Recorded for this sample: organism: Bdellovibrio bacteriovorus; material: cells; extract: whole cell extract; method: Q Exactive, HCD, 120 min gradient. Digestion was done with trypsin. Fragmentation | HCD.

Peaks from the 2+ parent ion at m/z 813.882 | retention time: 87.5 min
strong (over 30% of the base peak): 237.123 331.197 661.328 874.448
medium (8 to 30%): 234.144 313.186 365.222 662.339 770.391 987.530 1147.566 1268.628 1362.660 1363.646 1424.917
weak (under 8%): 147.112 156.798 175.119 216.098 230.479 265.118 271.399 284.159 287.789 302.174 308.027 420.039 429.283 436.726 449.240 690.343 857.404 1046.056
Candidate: TYGGTC[Carbamidomethyl]LNVGC[Carbamidomethyl]IPSK (prob. 0.99)
Chemical formula: C68H111N19O23S2
Matched intensity: 71%
Bonds covered: 8 of 14
Neutral mass: 1625.749 Da
Fragment matches:
y1 147.112
internal GGT 216.098
y2 234.144
a2 237.123
b2 265.118
y3-H2O 313.186
y3 331.197
y6 661.328
y8-NH3 857.404
y8 874.448
y9 987.530
y10 1147.566
y13 1362.660